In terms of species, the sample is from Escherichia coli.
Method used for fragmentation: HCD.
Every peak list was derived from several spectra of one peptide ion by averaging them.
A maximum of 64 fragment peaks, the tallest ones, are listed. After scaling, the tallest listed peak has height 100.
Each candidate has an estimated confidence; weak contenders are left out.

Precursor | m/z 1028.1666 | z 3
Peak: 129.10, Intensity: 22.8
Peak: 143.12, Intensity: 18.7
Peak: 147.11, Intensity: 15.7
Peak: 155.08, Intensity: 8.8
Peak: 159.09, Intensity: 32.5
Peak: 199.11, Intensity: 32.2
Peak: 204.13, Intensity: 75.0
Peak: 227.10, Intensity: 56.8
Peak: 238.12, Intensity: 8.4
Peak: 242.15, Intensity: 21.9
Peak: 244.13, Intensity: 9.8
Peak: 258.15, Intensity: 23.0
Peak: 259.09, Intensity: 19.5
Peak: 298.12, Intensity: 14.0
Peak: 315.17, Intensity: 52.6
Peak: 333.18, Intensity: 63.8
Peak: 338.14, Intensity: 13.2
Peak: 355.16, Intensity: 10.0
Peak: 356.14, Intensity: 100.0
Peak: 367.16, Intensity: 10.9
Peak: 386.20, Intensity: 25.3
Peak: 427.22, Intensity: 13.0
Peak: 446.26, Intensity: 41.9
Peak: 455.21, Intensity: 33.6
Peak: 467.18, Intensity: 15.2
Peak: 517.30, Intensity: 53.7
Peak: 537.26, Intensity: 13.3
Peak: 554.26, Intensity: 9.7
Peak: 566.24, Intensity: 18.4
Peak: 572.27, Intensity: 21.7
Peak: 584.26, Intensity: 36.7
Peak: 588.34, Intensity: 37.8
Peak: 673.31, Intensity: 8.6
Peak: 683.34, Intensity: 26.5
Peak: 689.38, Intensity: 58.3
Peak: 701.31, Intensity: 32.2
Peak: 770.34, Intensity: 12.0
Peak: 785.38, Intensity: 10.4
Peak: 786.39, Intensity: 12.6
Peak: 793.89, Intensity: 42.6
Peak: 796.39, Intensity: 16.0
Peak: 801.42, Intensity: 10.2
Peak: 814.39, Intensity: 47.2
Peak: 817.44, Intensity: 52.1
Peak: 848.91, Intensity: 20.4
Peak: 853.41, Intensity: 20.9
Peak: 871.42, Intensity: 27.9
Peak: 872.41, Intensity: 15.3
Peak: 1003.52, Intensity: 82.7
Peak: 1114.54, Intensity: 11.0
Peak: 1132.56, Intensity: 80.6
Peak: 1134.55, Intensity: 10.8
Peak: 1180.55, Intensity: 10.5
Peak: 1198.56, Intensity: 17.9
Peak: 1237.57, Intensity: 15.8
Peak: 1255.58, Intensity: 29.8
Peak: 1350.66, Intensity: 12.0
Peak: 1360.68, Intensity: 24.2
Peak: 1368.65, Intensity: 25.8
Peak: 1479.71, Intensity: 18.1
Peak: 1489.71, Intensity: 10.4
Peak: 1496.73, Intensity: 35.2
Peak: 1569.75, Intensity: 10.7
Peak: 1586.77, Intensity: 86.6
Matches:
  SGIQGEELGPTEGIQPEEVEWQTAAIEGK [very strong]
Modified residues: none
Molecular formula: C133H208N34O50
Calculated monoisotopic mass: 3081.4779 Da
Matched intensity: 89%
Labelled peaks: 356.14 int PEE, 1586.77 y(14), 1003.52 y(9), 1132.56 y(10), 204.13 y(2), 333.18 y(3), 689.38 y(7), 227.10 int PE, 517.30 y(5), 315.17 y(3)-H2O, 817.44 y(8), 814.39 b(8), 793.89 y(14)++, 446.26 y(4), 588.34 y(6), 584.26 int PEEVE, 1496.73 b(15), 455.21 int PEEV, 159.09 W immonium, 199.11 int PT, 701.31 b(7), 1255.58 b(13), 871.42 b(9), 386.20 b(4), 1360.68 y(12), 258.15 b(3), 129.10 y(1)-H2O, 242.15 int IQ, 572.27 b(6), 853.41 b(9)-H2O, 848.91 y(15)-H2O++, 259.09 int EE, 1479.71 b(15)-NH3, 1198.56 b(12), 796.39 b(8)-H2O, 1237.57 b(13)-H2O, 147.11 y(1), 872.41 b(9) isotope, 338.14 int PEE-H2O, 786.39 a(8), 770.34 int PEEVEW, 1350.66 b(14)-H2O, 1569.75 y(14)-NH3, 1180.55 b(12)-H2O, 785.38 y(14)-NH3++, 1489.71 y(13), 355.16 int QPE, 244.13 int TAA, 554.26 b(6)-H2O, 155.08 int GP, 673.31 a(7)